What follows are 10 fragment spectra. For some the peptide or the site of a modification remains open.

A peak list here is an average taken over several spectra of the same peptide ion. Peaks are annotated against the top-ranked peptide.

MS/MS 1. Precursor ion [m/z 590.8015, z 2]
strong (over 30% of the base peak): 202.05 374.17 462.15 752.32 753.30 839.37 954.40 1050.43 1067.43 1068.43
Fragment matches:
* 374.17 = y3+ +INK
* 752.32 = y6+ +YQS
* 839.37 = y7+ +S
* 1067.43 = y9+ +NN
* 753.30 = y6+ isotope
* 1068.43 = y9+ isotope
Sequence: INNSYQSINK - very likely
Chemical formula: C50H81N15O18
Backbone bonds with an ion: 4 of 9

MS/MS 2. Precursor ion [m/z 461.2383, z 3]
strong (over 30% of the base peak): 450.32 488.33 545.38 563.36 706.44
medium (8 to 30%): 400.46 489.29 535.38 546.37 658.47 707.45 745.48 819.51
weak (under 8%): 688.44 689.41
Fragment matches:
* 488.33 = y5+
* 706.44 = y7+ +SM
* 819.51 = y8+ +L
* 450.32 = b5+
* 563.36 = b6+ +L
* 688.44 = y7-H2O+
* 545.38 = b6-H2O+
* 658.47 = b7-H2O+
* 745.48 = b8-H2O+
* 489.29 = y5+ isotope
* 546.37 = b6-H2O+ isotope
* 707.45 = y7+ isotope
Sequence: HTGPGLLSMANAGR - very likely
Chemical formula: C57H96N20O18S
Backbone bonds with an ion: 4 of 13

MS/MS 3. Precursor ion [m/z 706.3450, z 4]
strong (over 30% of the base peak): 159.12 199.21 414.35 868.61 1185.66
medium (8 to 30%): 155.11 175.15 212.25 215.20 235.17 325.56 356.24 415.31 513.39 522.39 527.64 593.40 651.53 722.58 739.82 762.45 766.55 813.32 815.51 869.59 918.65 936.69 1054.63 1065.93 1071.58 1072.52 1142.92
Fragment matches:
* 414.35 = y4+
* 513.39 = y5+ +V
* 868.61 = y8+ +FAH
* 1054.63 = y9+ +W
* 936.69 = y16++
* 1142.92 = y21++
* 762.45 = y21+++
* 155.11 = b2+ +GP
* 199.21 = b5++ +NGA
* 1071.58 = b13-NH3+
* 159.12 = W immonium
* 415.31 = y4+ isotope
* 869.59 = y8+ isotope
* 1072.52 = b13-NH3+ isotope
Sequence: GPNGAAAGVGAQHSQC[Carbamidomethyl]YAAWFAHVPGLK - very likely
Chemical formula: C126H184N38O35S
Backbone bonds with an ion: 8 of 27

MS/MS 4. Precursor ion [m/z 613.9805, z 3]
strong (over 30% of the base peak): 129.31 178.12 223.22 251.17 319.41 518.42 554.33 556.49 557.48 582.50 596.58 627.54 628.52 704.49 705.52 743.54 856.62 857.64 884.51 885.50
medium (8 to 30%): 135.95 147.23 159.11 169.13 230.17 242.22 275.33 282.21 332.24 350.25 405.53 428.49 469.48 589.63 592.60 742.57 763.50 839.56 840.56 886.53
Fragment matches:
* 147.23 = y1+ +K
* 275.33 = y2+ +K
* 230.17 = y4++ +AL
* 556.49 = y5+ +P
* 627.54 = y6+ +A
* 742.57 = y7+ +D
* 857.64 = y8+ +N[Deamidated]
* 251.17 = b2+ +HI
* 350.25 = b3+ +V
* 554.33 = b5+ +GM[Oxidation]
* 884.51 = b9+
* 839.56 = y8-H2O+
* 332.24 = b3-H2O+
* 223.22 = a2+
Sequence: HIVGM[Oxidation]TGDGVN[Deamidated]DAPALKK - near certain
Chemical formula: C78H130N22O27S
Backbone bonds with an ion: 11 of 17

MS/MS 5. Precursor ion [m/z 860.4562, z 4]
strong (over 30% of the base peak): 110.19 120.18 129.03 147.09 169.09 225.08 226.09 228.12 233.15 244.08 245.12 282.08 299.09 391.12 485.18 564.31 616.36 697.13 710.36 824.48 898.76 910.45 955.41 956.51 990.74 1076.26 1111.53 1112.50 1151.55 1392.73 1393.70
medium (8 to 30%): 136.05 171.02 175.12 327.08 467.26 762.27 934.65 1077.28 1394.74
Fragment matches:
* 147.09 = y1+ +K
* 244.08 = y2+ +P
* 391.12 = y3+ +F
* 327.08 = y5++ +FD
* 710.36 = y6+ +G
* 910.45 = y8+ +SL
* 1151.55 = y10+ +LQ
* 485.18 = b4+
* 616.36 = b5+ +M
* 934.65 = b17++
* 1076.26 = b20++ +LLG
* 129.03 = y1-H2O+
* 467.26 = b4-H2O+
* 233.15 = a2+
* 110.19 = H immonium
* 120.18 = F immonium
Sequence: IFSHMKPN[Deamidated]SILGLSHGFLLGHLQSLGFDFPK - very likely
Chemical formula: C162H244N40O41S
Backbone bonds with an ion: 11 of 30

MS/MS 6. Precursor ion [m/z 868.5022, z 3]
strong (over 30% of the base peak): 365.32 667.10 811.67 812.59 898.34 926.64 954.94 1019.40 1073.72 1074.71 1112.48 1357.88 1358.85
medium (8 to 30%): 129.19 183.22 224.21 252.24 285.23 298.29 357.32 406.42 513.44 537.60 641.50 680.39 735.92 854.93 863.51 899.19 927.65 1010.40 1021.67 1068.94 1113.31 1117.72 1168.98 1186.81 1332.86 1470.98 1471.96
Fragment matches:
* 357.32 = y3+ +PLK
* 513.44 = y4+ +R
* 641.50 = y5+ +Q
* 811.67 = y7+ +GI
* 406.42 = y7++
* 926.64 = y8+ +D
* 1073.72 = y9+ +F
* 537.60 = y9++
* 1186.81 = y10+ +I
* 1357.88 = y12+ +GN
* 1470.98 = y13+ +L
* 898.34 = y17++
* 954.94 = y18++ +L
* 1019.40 = y19++ +E
* 1068.94 = y20++ +V
* 1112.48 = y21++ +S
* 1168.98 = y22++ +L
* 129.19 = y1-H2O+
* 1010.40 = y19-H2O++
* 735.92 = y13++ or y21-H2O+++
* 812.59 = y7+ isotope
* 927.65 = y8+ isotope
* 1074.71 = y9+ isotope
* 1358.85 = y12+ isotope
* 1471.96 = y13+ isotope
Sequence: K[Acetyl]PLSVELGPGILGNIFDGIQRPLK - very likely or [Acetyl]-KPLSVELGPGILGNIFDGIQRPLK - long shot
Localization is not certain.
Chemical formula: C120H199N31O33
Backbone bonds with an ion: 15 of 23
Species: Zea mays

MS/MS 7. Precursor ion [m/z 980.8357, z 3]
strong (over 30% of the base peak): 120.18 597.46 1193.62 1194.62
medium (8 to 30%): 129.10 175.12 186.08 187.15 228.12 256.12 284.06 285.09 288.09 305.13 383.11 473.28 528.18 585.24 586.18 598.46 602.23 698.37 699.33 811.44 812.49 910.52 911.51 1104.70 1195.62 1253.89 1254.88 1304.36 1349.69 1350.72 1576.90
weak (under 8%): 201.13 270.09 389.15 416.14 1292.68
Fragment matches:
* 175.12 = y1+ +R
* 528.18 = y4+ +HSE
* 585.24 = y5+ +G
* 698.37 = y6+ +L
* 811.44 = y7+ +I
* 910.52 = y8+ +V
* 1193.62 = y10+ +PW
* 1292.68 = y11+ +V
* 1349.69 = y12+ +G
* 1104.70 = y20++
* 186.08 = b3+ +GGA
* 416.14 = b5-H2O+
* 473.28 = b6-H2O+
* 602.23 = b7-H2O+
* 305.13 = a4+
* 597.46 = y16+++ or y10++
* 120.18 = F immonium
* 586.18 = y5+ isotope
* 699.33 = y6+ isotope
* 911.51 = y8+ isotope
* 1194.62 = y10+ isotope
* 1350.72 = y12+ isotope
Sequence: GGAFTGEISAEMLVN[Deamidated]LGVPWVILGHSER - very likely
Chemical formula: C132H206N34O40S
Backbone bonds with an ion: 11 of 27

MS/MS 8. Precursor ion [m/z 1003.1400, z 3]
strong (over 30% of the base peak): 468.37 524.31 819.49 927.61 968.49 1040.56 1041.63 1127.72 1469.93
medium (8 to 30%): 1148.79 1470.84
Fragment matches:
* 524.31 = y4+
* 968.49 = y8+
* 927.61 = b9+
* 1040.56 = b10+ +I
* 1127.72 = b11+ +S
* 468.37 = b4-H2O+
* 1041.63 = b10+ isotope
Sequence: KIEDAIDAAISWLDAN[Deamidated]QLAEADEFDDK - long shot or KIEDAIDAAISWLDANQ[Deamidated]LAEADEFDDK - long shot
Localization is not certain.

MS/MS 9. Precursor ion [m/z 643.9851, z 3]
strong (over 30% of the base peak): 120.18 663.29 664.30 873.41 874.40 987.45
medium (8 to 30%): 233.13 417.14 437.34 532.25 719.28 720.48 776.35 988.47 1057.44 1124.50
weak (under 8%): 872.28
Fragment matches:
* 417.14 = y3+ +ELR
* 532.25 = y4+ +D
* 663.29 = y5+ +M
* 776.35 = y6+ +I
* 873.41 = y7+ +P
* 437.34 = y7++
* 987.45 = y8+ +N
* 1057.44 = b9+
* 874.40 = y7+ isotope
* 988.47 = y8+ isotope
Sequence: KTMEINPENPIMDELR - near certain
Chemical formula: C81H136N22O28S2
Backbone bonds with an ion: 6 of 15

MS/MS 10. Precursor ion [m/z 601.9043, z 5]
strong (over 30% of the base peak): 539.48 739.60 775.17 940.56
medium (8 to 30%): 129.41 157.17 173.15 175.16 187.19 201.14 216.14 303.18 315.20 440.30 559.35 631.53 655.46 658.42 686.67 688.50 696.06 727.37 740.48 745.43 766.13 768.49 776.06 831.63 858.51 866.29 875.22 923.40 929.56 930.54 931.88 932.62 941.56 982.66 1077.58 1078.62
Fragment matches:
* 175.16 = y1+ +R
* 303.18 = y2+ +Q
* 440.30 = y3+ +H
* 655.46 = y5+ +SQ
* 768.49 = y6+ +I
* 940.56 = y8+ +GD
* 1077.58 = y9+ +H
* 539.48 = y9++
* 631.53 = y11++ +AL
* 696.06 = y12++ +E
* 739.60 = y13++ +S
* 775.17 = y14++ +A
* 831.63 = y15++ +I
* 875.22 = y16++ +S
* 982.66 = y18++ +TN
* 315.20 = b3+ +KDA
* 559.35 = b5+ +DE
* 658.42 = b6+ +V
* 745.43 = b7+ +S
* 858.51 = b8+ +L
* 929.56 = b9+ +A
* 157.17 = y1-H2O+
* 766.13 = y14-H2O++
* 727.37 = b7-H2O+
* 930.54 = b9+ isotope
* 941.56 = y8+ isotope
* 1078.62 = y9+ isotope
Sequence: KDADEVSLALTNSIASEALHGDISQHQR - near certain
Chemical formula: C125H205N39O47
Backbone bonds with an ion: 20 of 27
Species: Zea mays

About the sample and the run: Species: Zea mays. Method used for fragmentation: HCD. MS2 resolution: low (0.5 m/z tolerance).